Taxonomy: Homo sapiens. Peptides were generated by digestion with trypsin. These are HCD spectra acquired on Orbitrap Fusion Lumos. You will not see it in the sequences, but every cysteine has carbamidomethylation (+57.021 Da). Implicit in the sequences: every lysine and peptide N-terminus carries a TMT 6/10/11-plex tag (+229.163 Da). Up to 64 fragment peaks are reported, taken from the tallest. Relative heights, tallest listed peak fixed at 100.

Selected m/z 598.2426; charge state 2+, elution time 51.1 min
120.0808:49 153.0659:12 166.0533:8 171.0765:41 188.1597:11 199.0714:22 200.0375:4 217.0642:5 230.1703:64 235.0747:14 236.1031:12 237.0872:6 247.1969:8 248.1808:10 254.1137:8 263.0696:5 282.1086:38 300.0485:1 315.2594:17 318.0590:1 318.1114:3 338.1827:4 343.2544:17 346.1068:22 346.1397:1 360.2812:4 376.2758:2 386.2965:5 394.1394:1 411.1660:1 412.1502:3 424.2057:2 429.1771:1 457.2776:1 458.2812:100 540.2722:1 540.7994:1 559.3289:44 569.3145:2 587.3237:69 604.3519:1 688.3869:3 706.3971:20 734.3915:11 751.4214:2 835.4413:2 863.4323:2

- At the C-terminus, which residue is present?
  Methionine (M).

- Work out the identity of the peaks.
  120.08 is Imm-F, 166.05 is y1, 230.17 is intact tag, 235.07 is y2-98, 315.26 is a1, 343.25 is b1, 458.28 is b2, 559.33 is a3, 569.31 is b3-18, 587.32 is b3, 706.40 is a4, 734.39 is b4, 835.44 is a5, 863.43 is b5

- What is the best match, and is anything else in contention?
  IDEFES(+79.97)M(+15.99) (confidence 99%)

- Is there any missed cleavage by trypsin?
  Zero missed sites.

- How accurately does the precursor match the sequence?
  Theoretical m/z = 598.2432, thus error = -1.0 ppm.

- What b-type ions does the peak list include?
  b1, b2, b3, b4 and b5.

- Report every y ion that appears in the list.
  y1.